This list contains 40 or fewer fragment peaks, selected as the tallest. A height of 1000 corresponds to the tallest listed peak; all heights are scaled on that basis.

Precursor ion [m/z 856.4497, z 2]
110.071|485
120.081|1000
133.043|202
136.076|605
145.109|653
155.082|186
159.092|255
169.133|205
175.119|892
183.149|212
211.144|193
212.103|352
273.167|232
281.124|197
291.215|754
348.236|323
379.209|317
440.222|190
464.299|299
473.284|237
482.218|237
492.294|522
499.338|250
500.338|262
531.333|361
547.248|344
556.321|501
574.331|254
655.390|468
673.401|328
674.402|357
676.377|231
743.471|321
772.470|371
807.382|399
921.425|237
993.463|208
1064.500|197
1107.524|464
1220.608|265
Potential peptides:
  (+144.10)-FSLLSVNPVEFC(+57.02)R, probability 0.99
PTMs: an iTRAQ 4-plex tag on the N-terminus and carbamidomethylation on C12
Calculated monoisotopic mass: 1710.8885 Da
Mass error: -2.1 ppm
Intensity explained: 41%
Cleavages seen: 7 of 12
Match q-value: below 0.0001
From protein: Protein angel homolog 2 (Angel2, Q8K1C0)
Residues: 263-275
Neutral mass: 1710.885 Da
Residues whose order the peaks leave open: F1-S2, S5-V6, P8-E10, F11-C12
Identified fragments: 175.119 = y(1), 482.218 = y(3), 807.382 = y(6), 921.425 = y(7), 1107.524 = y(9), 1220.608 = y(10), 379.209 = b(2), 492.294 = b(3), 674.402 = b(5)-H2O, 464.299 = a(3), 120.081 = F immonium, 133.043 = C(cam) immonium, 145.109 = whole tag

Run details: Biological source: Mus musculus. Sample conditions: material: sperm; itraq mix: Cmtm4 knockout and wild type. The digestion used trypsin. Analysis was carried out on Q Exactive.